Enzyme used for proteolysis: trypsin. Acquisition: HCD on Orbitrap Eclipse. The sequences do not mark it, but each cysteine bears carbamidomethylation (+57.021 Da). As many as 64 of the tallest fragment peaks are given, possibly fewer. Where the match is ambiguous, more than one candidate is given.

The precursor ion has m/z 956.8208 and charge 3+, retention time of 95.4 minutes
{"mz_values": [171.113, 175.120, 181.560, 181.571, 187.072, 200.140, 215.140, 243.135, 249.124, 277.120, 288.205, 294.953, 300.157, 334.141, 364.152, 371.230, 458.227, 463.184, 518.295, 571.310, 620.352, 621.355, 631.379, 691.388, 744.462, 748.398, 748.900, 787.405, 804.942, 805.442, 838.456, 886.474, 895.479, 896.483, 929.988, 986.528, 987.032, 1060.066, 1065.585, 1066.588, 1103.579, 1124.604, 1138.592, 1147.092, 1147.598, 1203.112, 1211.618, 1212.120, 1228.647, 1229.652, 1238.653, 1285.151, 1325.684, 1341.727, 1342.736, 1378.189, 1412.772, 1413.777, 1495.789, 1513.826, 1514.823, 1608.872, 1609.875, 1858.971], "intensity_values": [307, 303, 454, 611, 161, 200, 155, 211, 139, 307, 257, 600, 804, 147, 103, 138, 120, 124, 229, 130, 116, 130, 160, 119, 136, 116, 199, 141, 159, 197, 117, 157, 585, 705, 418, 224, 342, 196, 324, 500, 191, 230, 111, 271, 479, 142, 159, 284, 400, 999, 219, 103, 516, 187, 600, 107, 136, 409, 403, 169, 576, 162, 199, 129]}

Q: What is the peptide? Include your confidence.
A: IGEFESSFLSYLK[+42.0106]SNHNELLTEIR (very strong)

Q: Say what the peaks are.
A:
171.113,b2+
175.120,y1+
288.205,y2+
300.157,b3+
334.141,GEF internal
364.152,FES internal
371.230,LK[+42.0106]S internal
463.184,GEFE internal
518.295,y4+
631.379,y5+
744.462,y6+
748.398,y12++
748.900,y12++ isotope
804.942,y13++
805.442,y13++ isotope
886.474,y14++
929.988,y15++
986.528,y16++
987.032,y16++ isotope
1060.066,y17++
1103.579,y18++
1124.604,y9+
1138.592,y19-NH3++
1147.092,y19++
1147.598,y19++ isotope
1203.112,y20-NH3++
1211.618,y20++
1212.120,y20++ isotope
1238.653,y10+
1285.151,y21++
1325.684,y11+
1378.189,y23++
1495.789,y12+
1608.872,y13+
1609.875,y13+ isotope
1858.971,y15+